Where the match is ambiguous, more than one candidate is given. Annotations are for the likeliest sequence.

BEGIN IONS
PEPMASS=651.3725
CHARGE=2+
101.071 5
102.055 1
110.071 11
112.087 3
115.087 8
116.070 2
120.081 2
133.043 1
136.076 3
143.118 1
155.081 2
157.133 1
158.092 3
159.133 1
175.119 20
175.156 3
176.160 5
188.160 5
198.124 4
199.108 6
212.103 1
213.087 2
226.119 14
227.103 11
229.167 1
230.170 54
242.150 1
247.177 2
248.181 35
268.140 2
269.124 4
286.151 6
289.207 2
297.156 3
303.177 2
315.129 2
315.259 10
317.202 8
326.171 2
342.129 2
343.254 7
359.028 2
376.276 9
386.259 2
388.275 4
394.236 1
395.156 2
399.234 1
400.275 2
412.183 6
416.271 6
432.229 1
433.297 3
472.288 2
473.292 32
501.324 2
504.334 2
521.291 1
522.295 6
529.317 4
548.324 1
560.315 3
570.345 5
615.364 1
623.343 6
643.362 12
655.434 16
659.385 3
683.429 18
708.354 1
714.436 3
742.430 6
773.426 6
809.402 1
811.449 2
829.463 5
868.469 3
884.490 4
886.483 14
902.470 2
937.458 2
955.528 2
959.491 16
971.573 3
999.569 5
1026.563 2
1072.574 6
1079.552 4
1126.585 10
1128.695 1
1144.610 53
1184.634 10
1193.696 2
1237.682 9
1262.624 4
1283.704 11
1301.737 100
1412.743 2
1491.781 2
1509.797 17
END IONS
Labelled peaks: 175.119 [y1 +R], 303.177 [y2 +Q], 560.315 [y5 +SGL], 659.385 [y6 +V], 773.426 [y7 +N], 902.470 [y8 +E], 959.491 [y9 +G], 343.254 [b1 +[+229.1629]-I], 400.275 [b2 +G], 529.317 [b3 +E], 643.362 [b4 +N], 742.430 [b5 +V], 829.463 [b6 +S], 886.483 [b7 +G], 999.569 [b8 +L], 158.092 [y1-NH3], 286.151 [y2-NH3], 399.234 [y3-NH3], 811.449 [b6-H2O], 868.469 [b7-H2O], 315.259 [a1], 501.324 [a3], 615.364 [a4], 714.436 [a5], 971.573 [a8], 1301.737 [precursor], 101.071 [immonium Q], 102.055 [immonium E], 112.087 [immonium R-NH3], 230.170 [whole tag]
What it could be:
  [+229.1629]-IGENVSGLQR [99%]
Modifications: a TMT 6/10/11-plex tag on the N-terminus
Theoretical neutral mass: 1300.7302 Da
Mass error: +0.2 ppm
Bond coverage: 9 of 9
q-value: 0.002
Protein: Coactosin-like protein (COTL1, Q14019)
Residues: 82-91
Neutral mass: 1300.730 Da
Cleavage: one end was not made by the enzyme
Stretches of unproven order: none

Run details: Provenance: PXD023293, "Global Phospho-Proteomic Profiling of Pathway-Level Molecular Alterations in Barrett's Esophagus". The sample was obtained from Homo sapiens. Conditions of this sample: material: esophageal biopsy; multiplexed: Barrett's esophagus, paired adjacent normal and non-Barrett's control biopsies. Digested with trypsin. Mass spectrometer used: Q Exactive HF-X. Note that fragments of known charge are reported as if singly charged.